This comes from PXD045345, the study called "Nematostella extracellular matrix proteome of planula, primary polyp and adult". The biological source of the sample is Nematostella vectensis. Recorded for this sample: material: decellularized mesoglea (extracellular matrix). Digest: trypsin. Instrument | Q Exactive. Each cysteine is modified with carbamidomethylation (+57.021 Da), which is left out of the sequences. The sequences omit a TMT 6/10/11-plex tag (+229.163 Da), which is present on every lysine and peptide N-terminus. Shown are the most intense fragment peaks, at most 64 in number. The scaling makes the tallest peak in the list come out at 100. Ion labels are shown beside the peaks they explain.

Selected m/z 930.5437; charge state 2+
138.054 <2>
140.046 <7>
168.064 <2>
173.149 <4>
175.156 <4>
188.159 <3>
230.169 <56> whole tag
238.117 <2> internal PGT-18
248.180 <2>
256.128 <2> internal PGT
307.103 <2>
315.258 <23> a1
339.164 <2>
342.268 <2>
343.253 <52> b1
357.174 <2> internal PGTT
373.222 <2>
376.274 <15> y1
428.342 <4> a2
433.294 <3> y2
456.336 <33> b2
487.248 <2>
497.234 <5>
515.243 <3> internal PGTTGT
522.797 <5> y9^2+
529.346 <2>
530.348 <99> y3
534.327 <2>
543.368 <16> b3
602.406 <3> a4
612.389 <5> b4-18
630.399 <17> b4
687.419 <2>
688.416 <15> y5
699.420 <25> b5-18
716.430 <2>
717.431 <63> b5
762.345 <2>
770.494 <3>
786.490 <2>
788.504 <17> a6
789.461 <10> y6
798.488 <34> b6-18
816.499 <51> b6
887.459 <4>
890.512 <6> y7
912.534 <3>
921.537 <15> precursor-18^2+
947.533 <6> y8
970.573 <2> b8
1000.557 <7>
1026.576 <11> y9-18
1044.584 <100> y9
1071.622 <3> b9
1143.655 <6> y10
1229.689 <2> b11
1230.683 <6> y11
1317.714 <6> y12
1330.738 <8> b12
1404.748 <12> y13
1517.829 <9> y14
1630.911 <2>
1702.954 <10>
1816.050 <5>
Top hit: IISSSVPGTTGTPGK
ID confidence: confident
Theoretical neutral mass: 1859.0770 Da
Error: -2.2 ppm
Share of listed intensity explained: 90%
Backbone bonds with an ion: 14 of 14
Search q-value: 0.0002
Species: Nematostella vectensis